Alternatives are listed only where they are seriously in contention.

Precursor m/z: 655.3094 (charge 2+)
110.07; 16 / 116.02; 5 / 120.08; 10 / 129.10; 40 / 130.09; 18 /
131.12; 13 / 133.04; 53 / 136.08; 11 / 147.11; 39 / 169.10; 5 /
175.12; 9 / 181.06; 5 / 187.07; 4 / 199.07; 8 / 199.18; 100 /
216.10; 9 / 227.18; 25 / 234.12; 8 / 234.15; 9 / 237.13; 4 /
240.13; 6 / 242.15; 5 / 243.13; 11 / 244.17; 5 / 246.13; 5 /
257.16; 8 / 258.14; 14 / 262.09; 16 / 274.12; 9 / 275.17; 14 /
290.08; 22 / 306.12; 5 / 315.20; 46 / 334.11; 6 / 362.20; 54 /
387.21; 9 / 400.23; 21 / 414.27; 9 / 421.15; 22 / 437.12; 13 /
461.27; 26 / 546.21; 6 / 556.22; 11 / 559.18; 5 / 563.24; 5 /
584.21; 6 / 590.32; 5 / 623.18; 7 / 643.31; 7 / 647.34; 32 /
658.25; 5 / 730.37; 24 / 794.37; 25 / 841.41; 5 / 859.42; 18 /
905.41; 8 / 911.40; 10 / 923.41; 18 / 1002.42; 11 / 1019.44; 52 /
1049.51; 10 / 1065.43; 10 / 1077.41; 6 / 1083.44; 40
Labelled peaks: y1 +K 147.11, y2 +Q 275.17, y3 +S 362.20, y4 +V 461.27, y5 +E 590.32, y6 +G 647.34, y7 +M(ox) 794.37, y8 +E 923.41, y9 +C(cam) 1083.44, b2 +LL 227.18, b3 +C(cam) 387.21, y1-H2O 129.10, y1-NH3 130.09, y2-H2O 257.16, y2-NH3 258.14, y7-CH4SO 730.37, y8-CH4SO 859.42, y9-CH4SO 1019.44, y9-H2O 1065.43, a2 199.18, int. GE 187.07, int. SQ 216.10, int. LC(cam)-CO 246.13, int. C(cam)E-CO 262.09, int. LC(cam) 274.12, int. C(cam)E 290.08, int. EM(ox)G 334.11, int. C(cam)EM(ox) 437.12, C(cam) immonium 133.04
Leading candidate: LLC(cam)EM(ox)GEVSQK - 99%
Calculated monoisotopic mass: 1308.6054 Da
Matched intensity: 68%
Backbone bonds with an ion: 9 of 10
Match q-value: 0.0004
Protein: Protein HBS1 (LOC118262497, A0A2H1V2E0)
Taxon: Spodoptera frugiperda
Neutral mass: 1308.604 Da
Residues the ladder does not order: none

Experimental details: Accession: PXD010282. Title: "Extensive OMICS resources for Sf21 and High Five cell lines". Organisms in this study: Spodoptera frugiperda and Trichoplusia ni. Sample details: strain: Sf21; material: cells; extract: tryptic peptides, high pH reversed-phase prefractionated; method: MaxQuant Andromeda peak list, HCD FTMS. Proteins were subjected to digestion with trypsin. Where isotope peaks gave a fragment's charge, it was converted to its singly charged m/z.